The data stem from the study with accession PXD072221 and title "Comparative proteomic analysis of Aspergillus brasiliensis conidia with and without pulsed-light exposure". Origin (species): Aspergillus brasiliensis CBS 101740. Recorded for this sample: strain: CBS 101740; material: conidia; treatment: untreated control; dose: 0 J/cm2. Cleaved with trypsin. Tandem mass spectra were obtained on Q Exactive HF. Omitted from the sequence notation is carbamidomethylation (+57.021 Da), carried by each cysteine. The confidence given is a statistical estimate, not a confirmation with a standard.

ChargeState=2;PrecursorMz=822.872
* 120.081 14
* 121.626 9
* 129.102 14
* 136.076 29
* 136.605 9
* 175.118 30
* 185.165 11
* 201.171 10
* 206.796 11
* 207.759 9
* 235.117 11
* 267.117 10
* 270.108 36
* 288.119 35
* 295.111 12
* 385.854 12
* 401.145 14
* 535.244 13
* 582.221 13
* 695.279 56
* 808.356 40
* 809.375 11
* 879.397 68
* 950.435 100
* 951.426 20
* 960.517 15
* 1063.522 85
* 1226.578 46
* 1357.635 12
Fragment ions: 950.435: y9+, 1063.522: y10+, 879.397: y8+, 695.279: y6+, 1226.578: y11+, 808.356: y7+, 270.108: b3-H2O+, 288.119: b3+, 175.118: y1+, 136.076: immonium Y, 401.145: b4-H2O+, 535.244: y5+, 582.221: b5+, 1357.635: y12+, 295.111: int. MY, 267.117: int. MY-CO
Call: DATMYLAALCASSDR, probability 0.99
PTMs: only the fixed ones
Formula: C67H109N19O25S2
Intensity explained: 79%
Cleavages seen: 9 of 14
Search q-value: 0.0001
Organism: Aspergillus brasiliensis
Residues whose order the peaks leave open: D1-T3, A11-D14